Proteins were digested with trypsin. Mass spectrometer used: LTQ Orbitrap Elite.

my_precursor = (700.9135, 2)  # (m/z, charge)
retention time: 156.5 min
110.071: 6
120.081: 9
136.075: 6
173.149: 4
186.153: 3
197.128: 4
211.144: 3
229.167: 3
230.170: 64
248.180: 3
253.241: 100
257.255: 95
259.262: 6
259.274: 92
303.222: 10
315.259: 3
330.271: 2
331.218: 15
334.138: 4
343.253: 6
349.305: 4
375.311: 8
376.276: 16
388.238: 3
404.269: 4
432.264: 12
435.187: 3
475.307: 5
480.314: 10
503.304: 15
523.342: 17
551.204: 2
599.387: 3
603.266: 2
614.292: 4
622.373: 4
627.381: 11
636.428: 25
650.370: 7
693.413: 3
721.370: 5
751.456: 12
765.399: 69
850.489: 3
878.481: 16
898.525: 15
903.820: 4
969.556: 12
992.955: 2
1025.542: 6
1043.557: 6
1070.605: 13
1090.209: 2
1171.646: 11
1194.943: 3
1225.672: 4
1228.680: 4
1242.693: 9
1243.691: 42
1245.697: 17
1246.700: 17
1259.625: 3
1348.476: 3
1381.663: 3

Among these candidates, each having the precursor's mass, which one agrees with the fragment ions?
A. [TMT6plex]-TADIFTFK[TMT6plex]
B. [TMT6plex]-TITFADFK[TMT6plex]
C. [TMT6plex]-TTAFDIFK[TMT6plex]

Option C.

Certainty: firm
Ion assignments: 120.081 -> imm(F), 230.170 -> intact tag, 303.222 -> a_1, 331.218 -> b_1, 334.138 -> internal AFD, 376.276 -> y_1, 404.269 -> a_2, 432.264 -> b_2, 435.187 -> internal TAFD, 475.307 -> a_3, 503.304 -> b_3, 523.342 -> y_2, 622.373 -> a_4, 636.428 -> y_3, 650.370 -> b_4, 751.456 -> y_4, 765.399 -> b_5, 850.489 -> a_6, 878.481 -> b_6, 898.525 -> y_5, 969.556 -> y_6, 1025.542 -> b_7, 1070.605 -> y_7